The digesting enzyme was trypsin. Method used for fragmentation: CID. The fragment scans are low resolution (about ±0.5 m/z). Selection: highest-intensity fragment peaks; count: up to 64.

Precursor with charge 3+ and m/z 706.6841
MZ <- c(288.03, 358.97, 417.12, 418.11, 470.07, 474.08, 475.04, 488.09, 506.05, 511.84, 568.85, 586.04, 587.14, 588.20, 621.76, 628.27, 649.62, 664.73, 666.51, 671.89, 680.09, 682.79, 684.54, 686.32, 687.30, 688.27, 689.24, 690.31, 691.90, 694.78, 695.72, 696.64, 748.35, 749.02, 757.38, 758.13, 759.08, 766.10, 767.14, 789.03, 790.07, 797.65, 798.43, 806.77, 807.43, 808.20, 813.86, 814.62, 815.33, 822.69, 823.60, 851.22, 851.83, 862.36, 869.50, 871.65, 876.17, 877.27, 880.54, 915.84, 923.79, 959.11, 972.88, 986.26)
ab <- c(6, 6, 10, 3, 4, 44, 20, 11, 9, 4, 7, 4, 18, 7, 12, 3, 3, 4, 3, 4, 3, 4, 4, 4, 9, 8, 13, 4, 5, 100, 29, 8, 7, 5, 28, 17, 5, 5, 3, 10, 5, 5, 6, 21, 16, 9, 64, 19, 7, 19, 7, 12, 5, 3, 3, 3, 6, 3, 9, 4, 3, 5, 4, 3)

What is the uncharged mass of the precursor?
In daltons, 2117.030, from (m/z − 1.00728) × 3.

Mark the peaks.
y2 (288.03) | b4 (358.97) | y3 (417.12) | y3 isotope (418.11) | y4 (474.08) | b5-18 (488.09) | b5 (506.05) | y5 (587.14) | y5 isotope (588.20) | b11(2+) (621.76) | y6 (688.27) | y12(2+) (694.78) | b14-18(2+) (757.38) | y13(2+) (758.13) | y14(2+) (806.77) | b15-18(2+) (813.86) | b15(2+) (822.69) | b16(2+) (851.22) | y15(2+) (880.54) | y16(2+) (923.79)

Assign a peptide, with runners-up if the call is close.
SLASFPQGC(+57.02)FFSTTIGELR
Reliability: 0.99
Other possibilities: nothing close

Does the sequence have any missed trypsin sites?
Zero missed sites.